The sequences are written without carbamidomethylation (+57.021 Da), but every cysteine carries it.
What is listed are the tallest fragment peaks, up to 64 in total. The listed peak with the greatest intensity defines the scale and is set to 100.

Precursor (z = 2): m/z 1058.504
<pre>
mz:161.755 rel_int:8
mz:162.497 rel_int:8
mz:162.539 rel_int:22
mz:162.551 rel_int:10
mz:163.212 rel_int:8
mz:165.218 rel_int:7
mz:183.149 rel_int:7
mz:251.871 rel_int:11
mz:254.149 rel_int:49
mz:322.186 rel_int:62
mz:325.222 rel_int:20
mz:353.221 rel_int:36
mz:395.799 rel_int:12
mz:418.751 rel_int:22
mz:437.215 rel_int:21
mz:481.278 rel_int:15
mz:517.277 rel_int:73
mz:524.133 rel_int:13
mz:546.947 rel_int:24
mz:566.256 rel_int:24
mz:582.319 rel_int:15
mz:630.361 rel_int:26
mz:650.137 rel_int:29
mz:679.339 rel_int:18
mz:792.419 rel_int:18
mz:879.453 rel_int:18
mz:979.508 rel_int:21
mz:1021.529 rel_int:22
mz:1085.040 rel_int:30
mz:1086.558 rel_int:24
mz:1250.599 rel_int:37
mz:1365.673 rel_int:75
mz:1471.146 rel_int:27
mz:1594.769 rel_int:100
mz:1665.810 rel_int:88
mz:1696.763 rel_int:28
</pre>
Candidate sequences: {"ALS(+79.97)VAGTADTQTQLLEDFR": "very strong"}
Calculated monoisotopic mass: 2114.9885 Da
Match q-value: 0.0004
From protein: Phosphatidylinositol 4,5-bisphosphate 5-phosphatase A (LOC113085431, A0A6P6NQR0)
Observed mass: 2114.993 Da
Order not fixed by the main ion series: A1-V4, G6-A8, D9-Q11, T12-Q13, F18-R19
Peaks accounted for:
1594.769	y14
1665.810	y15
1365.673	y11
322.186	y2
254.149	b3-H3PO4
353.221	b4-H3PO4
566.256	y4
1021.529	y8
437.215	y3
679.339	y5
792.419	y6
582.319	b7-H3PO4
481.278	b6-H3PO4

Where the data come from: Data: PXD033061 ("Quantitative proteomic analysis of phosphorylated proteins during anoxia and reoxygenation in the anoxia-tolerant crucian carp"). The sample originates from Carassius carassius. Experimental condition: material: brain; extract: phosphopeptides (TiO2 enrichment). For digestion, trypsin was used. The mass spectrometer used for acquisition was Q Exactive.